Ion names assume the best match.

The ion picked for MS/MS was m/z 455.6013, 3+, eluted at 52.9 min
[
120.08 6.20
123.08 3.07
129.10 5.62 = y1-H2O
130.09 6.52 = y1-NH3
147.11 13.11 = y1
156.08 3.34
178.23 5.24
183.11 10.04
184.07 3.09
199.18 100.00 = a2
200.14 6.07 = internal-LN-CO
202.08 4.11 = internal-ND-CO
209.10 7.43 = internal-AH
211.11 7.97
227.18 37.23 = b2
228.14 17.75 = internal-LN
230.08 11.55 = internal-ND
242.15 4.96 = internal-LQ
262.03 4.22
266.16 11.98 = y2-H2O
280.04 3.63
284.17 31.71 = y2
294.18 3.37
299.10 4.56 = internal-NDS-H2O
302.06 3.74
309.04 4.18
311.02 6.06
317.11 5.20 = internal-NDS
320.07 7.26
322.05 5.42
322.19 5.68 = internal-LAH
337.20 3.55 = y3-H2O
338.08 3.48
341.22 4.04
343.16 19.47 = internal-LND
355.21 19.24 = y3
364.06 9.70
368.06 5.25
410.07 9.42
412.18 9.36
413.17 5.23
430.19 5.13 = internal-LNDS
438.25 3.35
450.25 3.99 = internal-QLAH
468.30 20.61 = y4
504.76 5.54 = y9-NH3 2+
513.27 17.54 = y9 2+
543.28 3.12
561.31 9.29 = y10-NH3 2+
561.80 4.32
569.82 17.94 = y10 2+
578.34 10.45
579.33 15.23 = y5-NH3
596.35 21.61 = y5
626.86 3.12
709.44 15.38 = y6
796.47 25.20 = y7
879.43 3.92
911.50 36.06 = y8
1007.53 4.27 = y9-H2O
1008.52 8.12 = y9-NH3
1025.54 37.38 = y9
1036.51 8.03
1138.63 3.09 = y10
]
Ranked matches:
* ILLNDSLQLAHK - 0.99
Formula: C61H105N17O18 | Calculated monoisotopic mass: 1363.7823 Da | Precursor error: -0.2 ppm | Share of listed intensity explained: 78% | Protein: DNA-directed DNA polymerase (PBANKA_1129100, A0A509AL31) | Observed mass: 1363.782 Da | Residues whose order the peaks leave open: none

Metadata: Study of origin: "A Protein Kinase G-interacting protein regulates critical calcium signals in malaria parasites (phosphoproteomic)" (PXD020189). The specimen is from Plasmodium berghei ANKA. Conditions of this sample: strain: ANKA. The sample was digested using trypsin. The instrument in this experiment was Orbitrap Fusion Lumos.